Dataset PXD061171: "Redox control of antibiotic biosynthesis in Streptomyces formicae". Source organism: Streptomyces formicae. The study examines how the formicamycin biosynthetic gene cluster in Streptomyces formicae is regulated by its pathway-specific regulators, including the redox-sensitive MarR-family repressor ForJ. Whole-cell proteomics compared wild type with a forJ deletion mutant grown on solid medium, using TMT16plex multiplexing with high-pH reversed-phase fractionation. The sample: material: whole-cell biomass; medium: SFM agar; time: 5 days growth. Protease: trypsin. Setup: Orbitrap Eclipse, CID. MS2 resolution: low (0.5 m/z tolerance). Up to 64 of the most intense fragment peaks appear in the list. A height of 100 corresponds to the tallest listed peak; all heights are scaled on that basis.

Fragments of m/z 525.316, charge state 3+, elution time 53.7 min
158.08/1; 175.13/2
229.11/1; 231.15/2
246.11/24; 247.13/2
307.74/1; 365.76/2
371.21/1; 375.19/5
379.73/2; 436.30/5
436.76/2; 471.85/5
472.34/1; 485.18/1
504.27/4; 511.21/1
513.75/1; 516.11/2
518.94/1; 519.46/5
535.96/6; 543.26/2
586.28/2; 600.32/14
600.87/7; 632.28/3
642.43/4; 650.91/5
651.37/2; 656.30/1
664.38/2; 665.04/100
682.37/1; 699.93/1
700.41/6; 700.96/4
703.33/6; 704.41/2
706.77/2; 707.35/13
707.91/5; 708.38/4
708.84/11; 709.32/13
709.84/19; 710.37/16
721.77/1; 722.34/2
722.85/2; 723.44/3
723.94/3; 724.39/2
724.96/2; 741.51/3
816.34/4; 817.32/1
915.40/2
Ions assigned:
246.11,y2 +AR
375.19,y3 +E
504.27,y4 +E
632.28,y5 +Q
703.33,y6 +A
816.34,y7 +L
436.30,b5^2+
471.85,b6^2+ +A
535.96,b7^2+ +Q
600.32,b8^2+ +E
665.04,b9^2+ +E
700.41,b10^2+ +A
543.26,b2-NH3
642.43,b3-NH3
741.51,b4-NH3
704.41,y6 iso1
817.32,y7 iso1
ID: (+304.21)-RVVVLAQEEAR (99%)
Chemical formula: C62[13C]7H121N19[15N]2O20
Theoretical neutral mass: 1572.9272 Da
Backbone bonds with an ion: 7 of 10
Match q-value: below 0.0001
Order not fixed by the main ion series: R1-V4